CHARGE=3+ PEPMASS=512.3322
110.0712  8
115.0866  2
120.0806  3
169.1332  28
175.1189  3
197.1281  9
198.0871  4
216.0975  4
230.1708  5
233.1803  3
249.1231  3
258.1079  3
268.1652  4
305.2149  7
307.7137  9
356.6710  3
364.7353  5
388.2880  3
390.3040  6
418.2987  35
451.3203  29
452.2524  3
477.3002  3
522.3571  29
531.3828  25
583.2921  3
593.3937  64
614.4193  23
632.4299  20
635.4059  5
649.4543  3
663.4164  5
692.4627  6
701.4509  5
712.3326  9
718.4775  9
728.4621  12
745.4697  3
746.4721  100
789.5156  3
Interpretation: (tmtpro)-ILTNPVAAK(tmtpro)
ID confidence: 99%
Not ruled out: none in contention
Mods: a TMTpro tag on the N-terminus and a TMTpro tag on K9; Elemental formula: C58[13C]14H125N13[15N]4O18; Mass error: +0.5 ppm; Cleavages seen: 8 of 8; Source protein: Testin (TES, Q9UGI8); Location: 93-101; Protein's organism: Homo sapiens; Neutral mass: 1533.975 Da; Peptide ends: one end was not made by the enzyme; Residues whose order the peaks leave open: none
Matched peaks:
* 169.1332 = int PV-CO
* 197.1281 = int PV
* 198.0871 = int TN-H2O
* 216.0975 = int TN
* 268.1652 = int PVA
* 305.2149 = intact tag
* 390.3040 = a1
* 418.2987 = b1
* 451.3203 = y1
* 522.3571 = y2
* 531.3828 = b2
* 593.3937 = y3
* 614.4193 = b3-H2O
* 632.4299 = b3
* 692.4627 = y4
* 718.4775 = a4
* 728.4621 = b4-H2O
* 746.4721 = b4
* 789.5156 = y5

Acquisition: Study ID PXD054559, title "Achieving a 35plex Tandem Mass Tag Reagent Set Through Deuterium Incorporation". Species: Homo sapiens. Sample conditions: material: cells. Protease for the digest: trypsin. Ions fragmented via HCD.